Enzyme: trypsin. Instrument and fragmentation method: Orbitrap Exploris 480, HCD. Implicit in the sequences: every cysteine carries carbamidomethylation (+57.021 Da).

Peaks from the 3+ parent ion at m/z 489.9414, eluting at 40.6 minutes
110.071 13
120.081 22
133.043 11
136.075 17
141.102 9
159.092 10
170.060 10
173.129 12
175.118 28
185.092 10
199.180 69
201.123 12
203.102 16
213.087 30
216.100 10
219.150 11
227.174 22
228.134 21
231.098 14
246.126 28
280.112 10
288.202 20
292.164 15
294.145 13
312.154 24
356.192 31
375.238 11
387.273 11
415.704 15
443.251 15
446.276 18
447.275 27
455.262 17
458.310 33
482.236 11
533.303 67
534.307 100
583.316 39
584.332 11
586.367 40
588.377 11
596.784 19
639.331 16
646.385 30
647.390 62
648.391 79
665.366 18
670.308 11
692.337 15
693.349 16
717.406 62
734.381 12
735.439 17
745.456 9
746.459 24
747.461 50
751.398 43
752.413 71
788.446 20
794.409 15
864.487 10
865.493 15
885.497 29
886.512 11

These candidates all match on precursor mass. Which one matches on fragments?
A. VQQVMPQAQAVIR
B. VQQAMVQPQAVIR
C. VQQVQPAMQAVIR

Candidate C, VQQVQPAMQAVIR. The matched b and y ions number 8 for A, 7 for B and 13 for C.

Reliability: near certain
Fragment matches: 175.12 -> y1; 228.13 -> b2; 288.20 -> y2; 356.19 -> b3; 387.27 -> y3; 443.25 -> y8++; 455.26 -> b4; 458.31 -> y4; 583.32 -> b5; 586.37 -> y5; 717.41 -> y6; 734.38 -> b7-NH3; 788.45 -> y7; 885.50 -> y8